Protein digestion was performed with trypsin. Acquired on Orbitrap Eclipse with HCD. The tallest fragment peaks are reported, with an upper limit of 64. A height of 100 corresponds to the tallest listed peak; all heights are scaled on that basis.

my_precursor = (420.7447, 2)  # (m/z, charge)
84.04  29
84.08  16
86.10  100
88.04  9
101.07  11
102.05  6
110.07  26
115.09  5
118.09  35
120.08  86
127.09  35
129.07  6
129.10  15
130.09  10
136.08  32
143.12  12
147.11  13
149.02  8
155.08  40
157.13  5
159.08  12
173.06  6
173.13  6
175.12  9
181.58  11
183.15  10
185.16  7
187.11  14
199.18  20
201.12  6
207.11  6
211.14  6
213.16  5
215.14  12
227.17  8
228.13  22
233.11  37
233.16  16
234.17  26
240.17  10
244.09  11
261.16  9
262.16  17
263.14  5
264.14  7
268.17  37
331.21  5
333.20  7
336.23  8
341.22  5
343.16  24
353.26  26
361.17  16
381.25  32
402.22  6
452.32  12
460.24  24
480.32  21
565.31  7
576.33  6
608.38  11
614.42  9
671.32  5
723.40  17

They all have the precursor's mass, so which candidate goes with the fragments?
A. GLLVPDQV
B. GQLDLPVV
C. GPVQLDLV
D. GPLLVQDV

D: GPLLVQDV.

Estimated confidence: 99%
Matched peaks:
m/z 84.04: imm. Q-NH3
m/z 86.10: imm. L/I
m/z 88.04: imm. D
m/z 101.07: imm. Q
m/z 118.09: y1
m/z 127.09: a2
m/z 155.08: b2
m/z 183.15: int PL-CO
m/z 185.16: int LV-CO
m/z 199.18: int LL-CO
m/z 211.14: int PL
m/z 213.16: int LV
m/z 227.17: int LL
m/z 228.13: int VQ
m/z 233.11: y2
m/z 240.17: a3
m/z 244.09: int QD
m/z 268.17: b3
m/z 341.22: int LVQ
m/z 343.16: y3-H2O
m/z 353.26: a4
m/z 361.17: y3
m/z 381.25: b4
m/z 452.32: a5
m/z 460.24: y4
m/z 480.32: b5
m/z 608.38: b6
m/z 723.40: b7